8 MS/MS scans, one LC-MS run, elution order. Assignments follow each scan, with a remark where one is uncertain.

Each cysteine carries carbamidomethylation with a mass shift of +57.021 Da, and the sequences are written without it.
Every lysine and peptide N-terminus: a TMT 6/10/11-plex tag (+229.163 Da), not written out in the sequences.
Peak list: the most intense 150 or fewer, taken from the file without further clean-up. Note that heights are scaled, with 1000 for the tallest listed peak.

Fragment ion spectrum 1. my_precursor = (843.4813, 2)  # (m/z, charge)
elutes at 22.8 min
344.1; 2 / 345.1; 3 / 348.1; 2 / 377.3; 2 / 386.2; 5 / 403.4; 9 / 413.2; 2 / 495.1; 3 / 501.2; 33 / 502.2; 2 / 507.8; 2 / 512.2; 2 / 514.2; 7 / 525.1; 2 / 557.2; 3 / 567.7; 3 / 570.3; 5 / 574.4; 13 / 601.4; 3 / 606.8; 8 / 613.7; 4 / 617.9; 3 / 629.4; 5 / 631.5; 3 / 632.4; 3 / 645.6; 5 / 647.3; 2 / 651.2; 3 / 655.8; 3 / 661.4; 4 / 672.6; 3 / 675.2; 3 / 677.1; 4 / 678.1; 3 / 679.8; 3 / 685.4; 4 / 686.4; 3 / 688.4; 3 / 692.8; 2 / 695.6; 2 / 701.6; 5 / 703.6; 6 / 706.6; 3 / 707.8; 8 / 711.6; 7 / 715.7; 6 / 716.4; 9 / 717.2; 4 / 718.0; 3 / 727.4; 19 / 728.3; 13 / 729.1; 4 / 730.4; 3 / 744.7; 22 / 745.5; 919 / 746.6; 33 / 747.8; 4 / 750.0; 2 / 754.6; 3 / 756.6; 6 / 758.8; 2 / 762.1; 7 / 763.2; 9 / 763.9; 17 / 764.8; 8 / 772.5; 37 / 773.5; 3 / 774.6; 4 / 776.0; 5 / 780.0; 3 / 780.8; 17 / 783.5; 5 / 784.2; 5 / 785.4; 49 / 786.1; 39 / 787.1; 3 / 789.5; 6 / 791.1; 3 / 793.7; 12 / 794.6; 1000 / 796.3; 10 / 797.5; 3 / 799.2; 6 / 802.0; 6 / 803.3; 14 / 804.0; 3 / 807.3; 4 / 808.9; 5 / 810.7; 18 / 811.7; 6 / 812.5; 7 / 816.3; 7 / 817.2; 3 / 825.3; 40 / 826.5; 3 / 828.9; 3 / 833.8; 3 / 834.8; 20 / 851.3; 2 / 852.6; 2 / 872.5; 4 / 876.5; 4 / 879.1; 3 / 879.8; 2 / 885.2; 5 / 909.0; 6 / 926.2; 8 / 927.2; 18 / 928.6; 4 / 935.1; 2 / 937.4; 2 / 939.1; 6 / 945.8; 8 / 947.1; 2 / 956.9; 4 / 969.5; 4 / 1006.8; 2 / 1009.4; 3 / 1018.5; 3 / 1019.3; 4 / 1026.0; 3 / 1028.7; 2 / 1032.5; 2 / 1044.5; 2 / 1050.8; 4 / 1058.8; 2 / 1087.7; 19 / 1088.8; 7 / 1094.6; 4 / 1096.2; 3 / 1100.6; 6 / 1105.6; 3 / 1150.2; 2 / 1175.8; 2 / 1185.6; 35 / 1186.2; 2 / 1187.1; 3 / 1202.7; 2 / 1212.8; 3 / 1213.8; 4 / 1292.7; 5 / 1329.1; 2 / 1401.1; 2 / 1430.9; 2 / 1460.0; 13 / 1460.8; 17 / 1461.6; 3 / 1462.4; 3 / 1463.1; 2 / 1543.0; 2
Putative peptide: RDSKS(ph)PTK
How sure: 50%
Competing matches: RDS(ph)KSPTK, 35%
The peaks do not settle the modification site.
Annotated peaks for the leading candidate: 1185.6 is y6, 501.2 is b2, 794.6 is parent-H3PO4++, 502.2 is b2 13C

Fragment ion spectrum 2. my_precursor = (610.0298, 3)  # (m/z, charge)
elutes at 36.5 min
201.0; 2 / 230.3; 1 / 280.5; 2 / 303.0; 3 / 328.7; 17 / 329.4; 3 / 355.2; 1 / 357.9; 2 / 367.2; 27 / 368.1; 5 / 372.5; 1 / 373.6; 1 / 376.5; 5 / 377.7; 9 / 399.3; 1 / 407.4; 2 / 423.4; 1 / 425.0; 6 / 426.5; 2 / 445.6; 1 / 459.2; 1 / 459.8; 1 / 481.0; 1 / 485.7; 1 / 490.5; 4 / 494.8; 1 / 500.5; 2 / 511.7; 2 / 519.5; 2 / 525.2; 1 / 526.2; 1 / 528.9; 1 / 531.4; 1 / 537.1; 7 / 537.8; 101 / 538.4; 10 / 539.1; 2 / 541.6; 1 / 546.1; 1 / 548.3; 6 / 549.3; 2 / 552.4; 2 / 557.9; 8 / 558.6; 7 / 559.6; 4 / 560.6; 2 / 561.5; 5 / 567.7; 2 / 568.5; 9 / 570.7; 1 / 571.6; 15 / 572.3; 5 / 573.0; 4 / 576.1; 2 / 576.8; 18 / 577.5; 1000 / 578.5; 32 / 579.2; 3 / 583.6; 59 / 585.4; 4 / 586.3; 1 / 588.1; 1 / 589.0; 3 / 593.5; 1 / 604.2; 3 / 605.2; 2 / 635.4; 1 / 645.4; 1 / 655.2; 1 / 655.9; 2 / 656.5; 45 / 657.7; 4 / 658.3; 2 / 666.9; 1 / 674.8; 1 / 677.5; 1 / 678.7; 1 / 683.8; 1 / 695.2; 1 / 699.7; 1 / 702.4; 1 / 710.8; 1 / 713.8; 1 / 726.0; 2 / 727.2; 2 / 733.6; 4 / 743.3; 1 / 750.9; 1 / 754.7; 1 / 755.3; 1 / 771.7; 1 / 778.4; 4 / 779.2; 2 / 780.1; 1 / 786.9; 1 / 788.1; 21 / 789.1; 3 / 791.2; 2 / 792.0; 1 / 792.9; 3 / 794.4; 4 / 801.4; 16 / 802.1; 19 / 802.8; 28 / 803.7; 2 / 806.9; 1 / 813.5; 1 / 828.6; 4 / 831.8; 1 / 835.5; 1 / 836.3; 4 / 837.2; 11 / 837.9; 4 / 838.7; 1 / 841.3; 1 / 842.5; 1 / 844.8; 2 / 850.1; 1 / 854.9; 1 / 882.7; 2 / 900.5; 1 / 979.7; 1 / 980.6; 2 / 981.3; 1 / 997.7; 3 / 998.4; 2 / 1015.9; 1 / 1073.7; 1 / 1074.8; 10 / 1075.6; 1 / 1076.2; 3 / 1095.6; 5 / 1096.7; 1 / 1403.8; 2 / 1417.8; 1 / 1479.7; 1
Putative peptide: KS(ph)PEDKK
How sure: 90%
Annotated peaks: 367.2 is y2++, 537.8 is y5++, 656.5 is b2-H3PO4, 577.5 is parent-H3PO4+++

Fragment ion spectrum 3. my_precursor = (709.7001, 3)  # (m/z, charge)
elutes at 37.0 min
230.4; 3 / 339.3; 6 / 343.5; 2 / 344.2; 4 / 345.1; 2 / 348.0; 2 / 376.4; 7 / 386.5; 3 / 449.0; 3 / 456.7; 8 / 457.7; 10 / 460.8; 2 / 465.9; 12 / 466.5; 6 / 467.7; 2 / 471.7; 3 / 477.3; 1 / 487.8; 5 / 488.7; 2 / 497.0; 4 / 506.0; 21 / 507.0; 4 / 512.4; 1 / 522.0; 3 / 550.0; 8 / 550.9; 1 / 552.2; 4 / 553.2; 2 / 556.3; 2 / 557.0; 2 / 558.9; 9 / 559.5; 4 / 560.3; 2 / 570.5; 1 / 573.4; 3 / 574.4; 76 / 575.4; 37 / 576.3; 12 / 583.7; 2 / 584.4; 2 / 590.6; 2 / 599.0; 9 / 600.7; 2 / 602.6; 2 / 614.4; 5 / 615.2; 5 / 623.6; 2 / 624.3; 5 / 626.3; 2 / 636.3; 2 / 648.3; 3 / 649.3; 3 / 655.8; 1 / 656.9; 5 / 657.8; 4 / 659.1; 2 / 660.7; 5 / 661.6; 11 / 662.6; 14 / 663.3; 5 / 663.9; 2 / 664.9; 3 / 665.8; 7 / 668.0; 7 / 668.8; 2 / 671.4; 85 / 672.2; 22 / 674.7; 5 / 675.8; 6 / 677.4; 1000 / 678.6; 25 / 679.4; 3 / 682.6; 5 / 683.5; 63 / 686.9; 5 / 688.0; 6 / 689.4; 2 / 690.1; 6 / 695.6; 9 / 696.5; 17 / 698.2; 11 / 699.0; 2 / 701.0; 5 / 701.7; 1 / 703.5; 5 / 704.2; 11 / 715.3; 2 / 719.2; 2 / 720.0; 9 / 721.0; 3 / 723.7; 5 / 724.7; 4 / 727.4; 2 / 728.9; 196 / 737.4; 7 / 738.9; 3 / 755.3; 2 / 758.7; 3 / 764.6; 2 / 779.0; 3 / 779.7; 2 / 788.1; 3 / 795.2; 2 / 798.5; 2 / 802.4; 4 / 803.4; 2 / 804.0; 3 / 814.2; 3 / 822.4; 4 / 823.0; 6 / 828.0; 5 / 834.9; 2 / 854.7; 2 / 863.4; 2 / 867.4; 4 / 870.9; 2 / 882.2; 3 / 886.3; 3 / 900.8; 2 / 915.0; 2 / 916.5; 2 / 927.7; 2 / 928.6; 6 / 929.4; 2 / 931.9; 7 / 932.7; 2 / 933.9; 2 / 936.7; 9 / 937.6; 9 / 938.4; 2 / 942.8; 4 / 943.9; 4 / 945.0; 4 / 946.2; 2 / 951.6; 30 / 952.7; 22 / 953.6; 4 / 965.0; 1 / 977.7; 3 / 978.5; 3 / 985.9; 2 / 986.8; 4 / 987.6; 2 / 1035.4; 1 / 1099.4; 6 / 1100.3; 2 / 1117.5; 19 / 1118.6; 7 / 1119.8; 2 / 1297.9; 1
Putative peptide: RSEAEEGEVRT(ph)PTK
How sure: 50%
Competing matches: RS(ph)EAEEGEVRTPTK, 5%
The peaks do not settle the modification site.
Annotated peaks for the leading candidate: 506.0 is y6++, 677.4 is parent-H3PO4+++

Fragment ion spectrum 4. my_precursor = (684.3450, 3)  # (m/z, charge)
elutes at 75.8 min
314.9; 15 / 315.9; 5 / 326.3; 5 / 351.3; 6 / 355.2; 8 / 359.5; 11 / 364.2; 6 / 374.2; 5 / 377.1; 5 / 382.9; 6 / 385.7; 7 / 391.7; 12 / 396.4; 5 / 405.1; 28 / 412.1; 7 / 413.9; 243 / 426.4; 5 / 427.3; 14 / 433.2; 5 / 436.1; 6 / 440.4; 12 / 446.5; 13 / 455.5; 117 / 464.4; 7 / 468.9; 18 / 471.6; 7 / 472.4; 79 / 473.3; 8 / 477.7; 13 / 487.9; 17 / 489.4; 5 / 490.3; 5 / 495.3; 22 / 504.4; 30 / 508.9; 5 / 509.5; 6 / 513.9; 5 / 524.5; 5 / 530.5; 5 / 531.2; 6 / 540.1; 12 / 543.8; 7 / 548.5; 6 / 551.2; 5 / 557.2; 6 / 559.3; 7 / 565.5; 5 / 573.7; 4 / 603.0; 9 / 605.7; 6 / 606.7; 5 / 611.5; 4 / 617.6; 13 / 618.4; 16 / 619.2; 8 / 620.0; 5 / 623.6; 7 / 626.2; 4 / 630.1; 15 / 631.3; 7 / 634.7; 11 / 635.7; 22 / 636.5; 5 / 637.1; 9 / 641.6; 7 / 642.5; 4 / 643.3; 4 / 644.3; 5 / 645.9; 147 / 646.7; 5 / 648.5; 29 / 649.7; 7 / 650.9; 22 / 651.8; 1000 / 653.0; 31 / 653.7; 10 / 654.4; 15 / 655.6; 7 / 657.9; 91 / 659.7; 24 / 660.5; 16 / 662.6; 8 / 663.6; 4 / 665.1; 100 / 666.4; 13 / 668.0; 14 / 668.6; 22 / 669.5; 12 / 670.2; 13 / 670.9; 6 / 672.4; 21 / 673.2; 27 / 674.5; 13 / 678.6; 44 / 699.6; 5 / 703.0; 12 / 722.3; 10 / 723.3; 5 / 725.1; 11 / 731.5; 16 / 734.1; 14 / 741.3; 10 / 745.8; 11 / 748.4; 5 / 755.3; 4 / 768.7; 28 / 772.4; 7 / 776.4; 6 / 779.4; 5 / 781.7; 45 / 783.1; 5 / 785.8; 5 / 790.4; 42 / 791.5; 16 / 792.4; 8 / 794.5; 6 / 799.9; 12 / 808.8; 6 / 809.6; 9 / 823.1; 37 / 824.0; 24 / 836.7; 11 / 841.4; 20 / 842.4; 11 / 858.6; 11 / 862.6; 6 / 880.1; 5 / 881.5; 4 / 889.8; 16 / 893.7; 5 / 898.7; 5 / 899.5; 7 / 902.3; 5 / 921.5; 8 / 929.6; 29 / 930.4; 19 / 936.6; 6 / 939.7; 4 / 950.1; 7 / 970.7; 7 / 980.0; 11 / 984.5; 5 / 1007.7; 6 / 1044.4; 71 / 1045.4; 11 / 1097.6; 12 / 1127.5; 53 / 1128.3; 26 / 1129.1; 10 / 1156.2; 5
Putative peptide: EMGTPLADT(ph)PTRPVTR
How sure: 95%
Annotated peaks: 413.9 is y7++, 504.4 is y8++, 648.5 is b4, 929.6 is b7, 1044.4 is b8, 455.5 is y8-H3PO4++, 495.3 is y8-H2O++, 1127.5 is b9-H3PO4, 651.8 is parent-H3PO4+++, 678.6 is parent-H2O+++, 649.7 is b4 13C, 930.4 is b7 13C, 1045.4 is b8 13C, 1128.3 is b9-H3PO4 13C

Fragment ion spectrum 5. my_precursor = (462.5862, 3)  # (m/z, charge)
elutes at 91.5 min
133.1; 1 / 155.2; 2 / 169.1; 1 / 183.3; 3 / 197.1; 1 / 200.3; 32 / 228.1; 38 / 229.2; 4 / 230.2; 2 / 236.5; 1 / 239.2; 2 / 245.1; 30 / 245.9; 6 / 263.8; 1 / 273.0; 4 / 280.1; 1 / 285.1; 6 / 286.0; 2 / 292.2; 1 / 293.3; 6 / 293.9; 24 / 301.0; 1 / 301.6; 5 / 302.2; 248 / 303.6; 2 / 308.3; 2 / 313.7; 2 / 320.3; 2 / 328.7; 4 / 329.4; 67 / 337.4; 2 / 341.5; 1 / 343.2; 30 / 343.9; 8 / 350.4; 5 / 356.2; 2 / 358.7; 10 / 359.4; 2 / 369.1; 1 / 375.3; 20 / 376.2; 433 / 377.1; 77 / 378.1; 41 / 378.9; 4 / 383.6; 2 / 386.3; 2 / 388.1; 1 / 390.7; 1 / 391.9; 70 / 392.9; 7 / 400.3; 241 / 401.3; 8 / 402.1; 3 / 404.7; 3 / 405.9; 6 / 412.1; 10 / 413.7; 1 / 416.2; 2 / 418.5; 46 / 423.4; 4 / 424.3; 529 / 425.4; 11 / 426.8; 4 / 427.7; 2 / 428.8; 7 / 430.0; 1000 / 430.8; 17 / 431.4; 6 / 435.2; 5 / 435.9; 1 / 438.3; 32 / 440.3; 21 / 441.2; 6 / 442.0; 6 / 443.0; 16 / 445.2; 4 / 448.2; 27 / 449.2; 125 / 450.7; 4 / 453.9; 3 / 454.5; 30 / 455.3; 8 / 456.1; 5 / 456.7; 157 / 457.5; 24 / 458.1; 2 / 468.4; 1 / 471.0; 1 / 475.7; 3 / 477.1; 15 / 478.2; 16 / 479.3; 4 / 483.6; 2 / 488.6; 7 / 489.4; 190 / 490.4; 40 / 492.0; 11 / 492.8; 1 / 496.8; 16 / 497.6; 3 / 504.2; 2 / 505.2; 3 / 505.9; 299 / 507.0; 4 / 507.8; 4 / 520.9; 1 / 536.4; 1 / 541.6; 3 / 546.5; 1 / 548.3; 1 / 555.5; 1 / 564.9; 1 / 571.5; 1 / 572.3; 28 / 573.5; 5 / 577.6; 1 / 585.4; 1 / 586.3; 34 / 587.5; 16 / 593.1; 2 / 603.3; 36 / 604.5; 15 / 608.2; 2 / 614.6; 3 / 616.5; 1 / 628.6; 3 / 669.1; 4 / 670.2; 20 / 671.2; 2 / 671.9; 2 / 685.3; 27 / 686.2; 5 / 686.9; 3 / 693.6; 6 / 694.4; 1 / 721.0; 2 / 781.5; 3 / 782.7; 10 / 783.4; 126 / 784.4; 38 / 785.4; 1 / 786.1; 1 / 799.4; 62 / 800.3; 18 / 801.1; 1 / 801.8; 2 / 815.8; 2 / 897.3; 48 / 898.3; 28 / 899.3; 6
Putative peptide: IGS(ph)TDNIK
How sure: 65%
Competing matches: IGST(ph)DNIK, 20%; S(ph)ASDINLK, 5%
Annotated peaks for the leading candidate: 376.2 is y1, 489.4 is y2, 603.3 is y3, 302.2 is y3++, 783.4 is b5, 897.3 is b6, 449.2 is b6++, 505.9 is b7++, 586.3 is y3-NH3, 685.3 is b5-H3PO4, 799.4 is b6-H3PO4, 440.3 is b6-H2O++, 400.3 is b2 or b6-H3PO4++, 430.0 is parent-H3PO4+++, 377.1 is y1 13C, 490.4 is y2 13C, 604.5 is y3 13C, 686.2 is b5-H3PO4 13C, 784.4 is b5 13C, 800.3 is b6-H3PO4 13C, 898.3 is b6 13C

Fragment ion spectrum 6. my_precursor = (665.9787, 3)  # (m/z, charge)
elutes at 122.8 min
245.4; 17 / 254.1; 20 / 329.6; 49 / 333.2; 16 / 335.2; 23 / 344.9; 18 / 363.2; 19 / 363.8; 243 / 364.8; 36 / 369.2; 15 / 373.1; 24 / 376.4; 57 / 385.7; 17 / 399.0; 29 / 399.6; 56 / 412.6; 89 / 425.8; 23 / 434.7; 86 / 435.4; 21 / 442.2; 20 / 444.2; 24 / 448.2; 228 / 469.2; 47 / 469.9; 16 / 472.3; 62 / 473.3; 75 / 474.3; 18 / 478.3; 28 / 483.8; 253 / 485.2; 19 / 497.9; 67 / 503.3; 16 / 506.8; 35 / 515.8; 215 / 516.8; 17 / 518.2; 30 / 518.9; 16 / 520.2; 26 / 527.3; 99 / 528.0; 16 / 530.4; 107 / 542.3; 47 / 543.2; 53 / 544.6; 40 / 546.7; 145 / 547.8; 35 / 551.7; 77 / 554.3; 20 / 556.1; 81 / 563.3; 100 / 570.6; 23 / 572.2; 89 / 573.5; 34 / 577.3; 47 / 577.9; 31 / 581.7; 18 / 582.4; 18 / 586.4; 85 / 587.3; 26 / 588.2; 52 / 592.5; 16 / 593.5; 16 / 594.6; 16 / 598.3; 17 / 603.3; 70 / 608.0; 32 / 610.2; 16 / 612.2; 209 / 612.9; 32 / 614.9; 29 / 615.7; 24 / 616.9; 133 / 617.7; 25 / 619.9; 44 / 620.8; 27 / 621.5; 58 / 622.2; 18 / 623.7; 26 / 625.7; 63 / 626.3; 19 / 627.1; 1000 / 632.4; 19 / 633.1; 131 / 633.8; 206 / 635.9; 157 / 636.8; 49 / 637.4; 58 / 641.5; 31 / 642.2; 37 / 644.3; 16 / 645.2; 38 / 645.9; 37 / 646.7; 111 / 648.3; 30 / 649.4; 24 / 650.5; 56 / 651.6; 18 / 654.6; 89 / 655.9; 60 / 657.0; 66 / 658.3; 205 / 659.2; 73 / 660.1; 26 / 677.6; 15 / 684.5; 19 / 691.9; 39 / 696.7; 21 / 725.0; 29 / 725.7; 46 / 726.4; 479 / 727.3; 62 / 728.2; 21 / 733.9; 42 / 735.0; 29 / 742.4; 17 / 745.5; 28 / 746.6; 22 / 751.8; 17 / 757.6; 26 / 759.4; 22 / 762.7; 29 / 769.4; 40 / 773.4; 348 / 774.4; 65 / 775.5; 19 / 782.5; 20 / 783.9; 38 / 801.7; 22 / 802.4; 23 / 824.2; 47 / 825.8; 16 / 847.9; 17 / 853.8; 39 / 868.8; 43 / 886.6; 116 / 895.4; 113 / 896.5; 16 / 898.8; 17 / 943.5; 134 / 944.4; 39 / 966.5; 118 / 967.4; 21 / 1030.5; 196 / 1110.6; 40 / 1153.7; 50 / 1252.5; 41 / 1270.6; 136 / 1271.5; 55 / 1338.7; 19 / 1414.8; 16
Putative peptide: DSAS(ph)PGAASGLDPLDSAR
How sure: 90%
Competing matches: DS(ph)ASPGAASGLDPLDSAR, 5%
The peaks do not settle the modification site.
Annotated peaks for the leading candidate: 448.2 is y4, 658.3 is y6, 773.4 is y7, 886.6 is y8, 943.5 is y9, 472.3 is y9++, 1030.5 is y10, 515.8 is y10++, 895.4 is b7, 966.5 is b8, 483.8 is b8++, 527.3 is b9++, 1110.6 is b10, 556.1 is b10++, 612.2 is b11++, 1338.7 is b12, 733.9 is y16-H3PO4++, 726.4 is b6-H3PO4, 363.8 is b6-H3PO4++, 478.3 is b9-H3PO4++, 546.7 is b10-H2O++, 563.3 is b11-H3PO4++, 434.7 is b8-H3PO4++ or y8-H2O++, 633.8 is parent-H3PO4+++, 659.2 is y6 13C, 727.3 is b6-H3PO4 13C, 774.4 is y7 13C, 896.5 is b7 13C, 944.4 is y9 13C, 967.4 is b8 13C

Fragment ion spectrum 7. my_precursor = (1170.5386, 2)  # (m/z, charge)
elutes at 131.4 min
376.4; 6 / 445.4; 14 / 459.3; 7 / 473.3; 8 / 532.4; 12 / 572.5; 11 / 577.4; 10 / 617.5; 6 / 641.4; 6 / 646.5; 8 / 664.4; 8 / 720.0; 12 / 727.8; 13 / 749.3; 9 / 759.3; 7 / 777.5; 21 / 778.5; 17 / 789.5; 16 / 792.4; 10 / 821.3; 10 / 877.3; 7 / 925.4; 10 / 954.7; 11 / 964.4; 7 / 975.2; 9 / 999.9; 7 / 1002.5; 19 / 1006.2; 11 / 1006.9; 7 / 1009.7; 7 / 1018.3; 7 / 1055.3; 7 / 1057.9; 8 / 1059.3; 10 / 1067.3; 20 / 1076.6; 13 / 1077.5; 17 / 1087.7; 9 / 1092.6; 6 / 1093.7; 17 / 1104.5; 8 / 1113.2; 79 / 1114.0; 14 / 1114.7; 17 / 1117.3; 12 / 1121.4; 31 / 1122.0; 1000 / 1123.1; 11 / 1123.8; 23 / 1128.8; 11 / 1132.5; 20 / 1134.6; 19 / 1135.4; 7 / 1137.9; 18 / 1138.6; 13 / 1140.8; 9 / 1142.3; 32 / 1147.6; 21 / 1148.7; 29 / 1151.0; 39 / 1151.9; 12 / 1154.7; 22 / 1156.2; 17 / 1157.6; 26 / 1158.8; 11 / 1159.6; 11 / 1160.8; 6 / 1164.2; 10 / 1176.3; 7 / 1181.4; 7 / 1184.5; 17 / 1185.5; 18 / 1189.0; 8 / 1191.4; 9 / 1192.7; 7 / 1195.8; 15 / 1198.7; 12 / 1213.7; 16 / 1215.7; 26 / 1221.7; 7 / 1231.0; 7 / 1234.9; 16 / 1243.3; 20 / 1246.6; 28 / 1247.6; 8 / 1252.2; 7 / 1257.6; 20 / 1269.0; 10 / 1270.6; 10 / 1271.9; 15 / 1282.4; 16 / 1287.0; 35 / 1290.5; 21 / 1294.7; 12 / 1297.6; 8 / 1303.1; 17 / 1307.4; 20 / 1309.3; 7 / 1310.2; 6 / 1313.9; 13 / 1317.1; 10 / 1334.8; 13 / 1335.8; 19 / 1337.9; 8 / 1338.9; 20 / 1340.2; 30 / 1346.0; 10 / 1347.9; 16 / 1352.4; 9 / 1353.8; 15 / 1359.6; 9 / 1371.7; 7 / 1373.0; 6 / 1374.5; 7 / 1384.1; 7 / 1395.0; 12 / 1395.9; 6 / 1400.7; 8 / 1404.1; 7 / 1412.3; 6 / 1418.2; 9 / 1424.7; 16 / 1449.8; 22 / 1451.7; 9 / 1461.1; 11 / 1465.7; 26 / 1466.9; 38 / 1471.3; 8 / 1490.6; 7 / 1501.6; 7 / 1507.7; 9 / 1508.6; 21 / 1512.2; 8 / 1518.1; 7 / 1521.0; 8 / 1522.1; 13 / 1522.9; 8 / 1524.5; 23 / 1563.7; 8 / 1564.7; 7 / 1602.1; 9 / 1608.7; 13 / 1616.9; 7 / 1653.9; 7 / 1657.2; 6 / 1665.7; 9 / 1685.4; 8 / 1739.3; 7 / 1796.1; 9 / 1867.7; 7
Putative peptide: FAESLPSDEEGENYS(ph)K
How sure: 85%
Competing matches: FAESLPSDEEGENY(ph)SK, 5%
The peaks do not settle the modification site.
Annotated peaks for the leading candidate: 777.5 is b5, 1246.6 is y8-H2O, 1465.7 is y11-H3PO4, 1122.0 is parent-H3PO4++, 1247.6 is y8-H2O 13C

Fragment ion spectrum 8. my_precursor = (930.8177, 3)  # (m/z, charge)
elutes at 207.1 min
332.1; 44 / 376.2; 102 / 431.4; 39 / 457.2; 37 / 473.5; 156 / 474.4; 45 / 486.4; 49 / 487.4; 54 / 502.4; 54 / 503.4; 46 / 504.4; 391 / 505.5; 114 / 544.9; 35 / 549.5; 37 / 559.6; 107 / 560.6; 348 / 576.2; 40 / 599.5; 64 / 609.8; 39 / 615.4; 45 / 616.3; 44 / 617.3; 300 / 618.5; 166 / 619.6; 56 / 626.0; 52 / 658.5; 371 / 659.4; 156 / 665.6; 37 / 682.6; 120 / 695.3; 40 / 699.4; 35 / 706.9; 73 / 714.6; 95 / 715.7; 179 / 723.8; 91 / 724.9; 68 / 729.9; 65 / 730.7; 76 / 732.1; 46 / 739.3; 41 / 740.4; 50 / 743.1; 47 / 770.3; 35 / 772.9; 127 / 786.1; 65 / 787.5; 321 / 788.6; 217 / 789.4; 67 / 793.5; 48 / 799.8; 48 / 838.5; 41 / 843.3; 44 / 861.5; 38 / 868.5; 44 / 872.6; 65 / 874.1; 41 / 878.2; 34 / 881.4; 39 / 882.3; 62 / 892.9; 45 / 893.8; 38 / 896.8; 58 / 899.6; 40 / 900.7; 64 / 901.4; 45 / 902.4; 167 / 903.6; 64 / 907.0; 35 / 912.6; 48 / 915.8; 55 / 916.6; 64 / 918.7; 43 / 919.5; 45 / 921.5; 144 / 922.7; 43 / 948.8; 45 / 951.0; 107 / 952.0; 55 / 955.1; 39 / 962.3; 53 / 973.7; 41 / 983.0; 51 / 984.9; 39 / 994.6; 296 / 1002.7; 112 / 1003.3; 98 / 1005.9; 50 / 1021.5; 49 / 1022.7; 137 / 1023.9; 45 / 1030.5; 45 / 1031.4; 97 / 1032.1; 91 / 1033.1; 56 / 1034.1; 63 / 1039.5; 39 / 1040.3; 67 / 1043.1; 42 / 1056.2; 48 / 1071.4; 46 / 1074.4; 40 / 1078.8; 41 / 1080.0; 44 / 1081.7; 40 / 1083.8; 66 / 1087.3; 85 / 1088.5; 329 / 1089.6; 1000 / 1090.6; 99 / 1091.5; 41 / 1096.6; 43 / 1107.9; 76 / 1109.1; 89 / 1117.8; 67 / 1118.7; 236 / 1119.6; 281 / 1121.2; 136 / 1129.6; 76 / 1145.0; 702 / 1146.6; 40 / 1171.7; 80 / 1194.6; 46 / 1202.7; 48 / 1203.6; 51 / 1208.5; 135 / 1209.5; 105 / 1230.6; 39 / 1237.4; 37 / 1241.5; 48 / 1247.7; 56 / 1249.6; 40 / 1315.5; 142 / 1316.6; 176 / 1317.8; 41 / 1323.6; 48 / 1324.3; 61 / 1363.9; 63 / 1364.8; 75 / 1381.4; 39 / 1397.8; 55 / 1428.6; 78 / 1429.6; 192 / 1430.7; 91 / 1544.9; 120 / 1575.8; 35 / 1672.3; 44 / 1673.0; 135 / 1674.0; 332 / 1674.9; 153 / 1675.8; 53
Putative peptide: SLSQS(ph)FENLLDEPAYGLIQK
How sure: 45%
Competing matches: SLS(ph)QSFENLLDEPAYGLIQK, 45%; S(ph)LSQSFENLLDEPAYGLIQK, 10%
The peaks do not settle the modification site.
Annotated peaks for the leading candidate: 376.2 is y1, 504.4 is y2, 787.5 is y5, 1021.5 is y7, 1118.7 is y8, 1247.7 is y9, 1088.5 is b7, 1315.5 is b9, 658.5 is b9++, 1428.6 is b10, 1002.7 is b15++, 1031.4 is b16++, 1087.3 is b17++, 1208.5 is b19++, 1230.6 is y9-NH3, 861.5 is b6-H3PO4, 723.8 is b11-H3PO4++, 617.3 is y3 or a4, 505.5 is y2 13C

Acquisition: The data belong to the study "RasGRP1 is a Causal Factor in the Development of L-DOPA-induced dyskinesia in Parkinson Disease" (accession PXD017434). Source species: Mus musculus. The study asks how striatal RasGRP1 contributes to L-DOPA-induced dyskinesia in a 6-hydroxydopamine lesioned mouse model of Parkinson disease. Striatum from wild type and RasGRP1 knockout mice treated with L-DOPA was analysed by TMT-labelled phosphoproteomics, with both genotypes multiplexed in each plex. Recorded for this sample: material: striatum; treatment: L-DOPA; extract: phosphopeptide enrichment (Fe-NTA). Peptides were produced with trypsin as the protease. Fragment spectra were generated by CID and measured on Orbitrap Fusion. MS2 resolution: low (0.5 m/z tolerance).